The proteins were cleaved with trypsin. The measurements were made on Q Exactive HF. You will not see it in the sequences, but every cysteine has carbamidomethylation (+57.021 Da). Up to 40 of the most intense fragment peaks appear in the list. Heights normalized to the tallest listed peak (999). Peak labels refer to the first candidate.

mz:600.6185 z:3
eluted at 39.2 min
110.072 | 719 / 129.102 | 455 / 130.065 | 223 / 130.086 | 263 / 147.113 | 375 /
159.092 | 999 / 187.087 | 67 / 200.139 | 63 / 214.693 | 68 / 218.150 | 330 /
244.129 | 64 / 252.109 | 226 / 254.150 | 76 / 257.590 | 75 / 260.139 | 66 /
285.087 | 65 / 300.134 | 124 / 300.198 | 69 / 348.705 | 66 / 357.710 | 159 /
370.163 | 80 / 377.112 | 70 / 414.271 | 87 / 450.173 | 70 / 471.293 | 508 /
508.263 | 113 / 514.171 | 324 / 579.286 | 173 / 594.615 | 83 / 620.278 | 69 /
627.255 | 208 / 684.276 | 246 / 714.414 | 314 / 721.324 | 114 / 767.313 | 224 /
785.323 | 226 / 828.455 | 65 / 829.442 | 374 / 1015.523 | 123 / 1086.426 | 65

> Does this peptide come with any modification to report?
Yes. Reportable: oxidation on M3 and deamidation on N10.

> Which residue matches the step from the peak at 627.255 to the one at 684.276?
The residue mass of glycine (G) is 57.021, which matches the gap of 57.021.

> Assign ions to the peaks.
159.09 = imm W; 110.07 = imm H; 471.29 = y_5; 129.10 = y_1-H2O; 147.11 = y_1; 829.44 = y_8; 218.15 = y_2; 514.17 = b_4; 714.41 = y_7; 130.09 = y_1-NH3; 684.28 = b_6; 252.11 = b_2; 785.32 = b_7; 767.31 = b_7-H2O; 627.26 = b_5; 579.29 = parent-CH4SO^3+; 357.71 = y_7^2+; 1015.52 = y_9; 721.32 = b_7-CH4SO; 508.26 = y_9^2+; 414.27 = y_4; 594.62 = parent-H2O^3+; 254.15 = int. GPV; 257.59 = b_4^2+; 450.17 = b_4-CH4SO; 377.11 = int. NM(ox)D; 620.28 = b_6-CH4SO; 300.20 = y_6^2+; 1086.43 = b_9; 244.13 = int. N(deam)K; 200.14 = y_2-H2O

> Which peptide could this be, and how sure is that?
HNM(ox)DIGTWDN(deam)KGPVAK (98%)